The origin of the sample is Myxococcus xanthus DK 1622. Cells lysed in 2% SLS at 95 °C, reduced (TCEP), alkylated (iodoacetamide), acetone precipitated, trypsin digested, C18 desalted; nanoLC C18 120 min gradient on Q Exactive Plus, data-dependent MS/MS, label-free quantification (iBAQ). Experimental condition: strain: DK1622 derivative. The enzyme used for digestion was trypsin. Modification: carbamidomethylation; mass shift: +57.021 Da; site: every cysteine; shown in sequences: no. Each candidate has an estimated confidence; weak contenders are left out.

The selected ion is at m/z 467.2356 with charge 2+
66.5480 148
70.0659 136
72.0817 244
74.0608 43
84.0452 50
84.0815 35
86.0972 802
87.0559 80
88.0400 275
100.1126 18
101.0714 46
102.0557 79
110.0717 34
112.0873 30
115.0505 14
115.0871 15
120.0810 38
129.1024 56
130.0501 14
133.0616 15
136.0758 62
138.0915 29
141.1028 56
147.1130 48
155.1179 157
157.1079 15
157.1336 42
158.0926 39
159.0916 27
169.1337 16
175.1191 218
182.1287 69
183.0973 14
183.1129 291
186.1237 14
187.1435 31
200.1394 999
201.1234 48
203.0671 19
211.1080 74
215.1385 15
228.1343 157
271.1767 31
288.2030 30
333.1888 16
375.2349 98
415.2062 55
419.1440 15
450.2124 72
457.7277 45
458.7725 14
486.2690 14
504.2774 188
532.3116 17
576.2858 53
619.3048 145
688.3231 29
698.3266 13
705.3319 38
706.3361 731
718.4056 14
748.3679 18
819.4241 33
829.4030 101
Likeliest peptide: NLSDESLR [high, 99%]
Mods: none
Elemental formula: C37H64N12O16
Error: +0.3 ppm
Share of listed intensity explained: 70%
Protein: Peptidase, M19 (Membrane dipeptidase) family (MXAN_3273, Q1D7A1)
Observed mass: 932.457 Da
Residues whose order the peaks leave open: none
Fragment annotation:
66.5480 148 unassigned
70.0659 136 unassigned
72.0817 244 unassigned
74.0608 43 unassigned
84.0452 50 imm. E-18
84.0815 35 unassigned
86.0972 802 imm. L/I
87.0559 80 a1
88.0400 275 imm. D
100.1126 18 unassigned
101.0714 46 unassigned
102.0557 79 imm. E
110.0717 34 unassigned
112.0873 30 imm. R-17
115.0505 14 unassigned
115.0871 15 unassigned
120.0810 38 unassigned
129.1024 56 unassigned
130.0501 14 unassigned
133.0616 15 unassigned
136.0758 62 unassigned
138.0915 29 unassigned
141.1028 56 unassigned
147.1130 48 unassigned
155.1179 157 unassigned
157.1079 15 y1-18
157.1336 42 unassigned
158.0926 39 y1-17
159.0916 27 unassigned
169.1337 16 unassigned
175.1191 218 y1
182.1287 69 unassigned
183.0973 14 unassigned
183.1129 291 int(LS-18)
186.1237 14 unassigned
187.1435 31 unassigned
200.1394 999 a2
201.1234 48 int(LS)
203.0671 19 int(SD)
211.1080 74 b2-17
215.1385 15 unassigned
228.1343 157 b2
271.1767 31 y2-17
288.2030 30 y2
333.1888 16 unassigned
375.2349 98 y3
415.2062 55 unassigned
419.1440 15 int(SDES)
450.2124 72 unassigned
457.7277 45 unassigned
458.7725 14 unassigned
486.2690 14 y4-18
504.2774 188 y4
532.3116 17 unassigned
576.2858 53 unassigned
619.3048 145 y5
688.3231 29 y6-18
698.3266 13 unassigned
705.3319 38 unassigned
706.3361 731 y6
718.4056 14 unassigned
748.3679 18 unassigned
819.4241 33 y7
829.4030 101 unassigned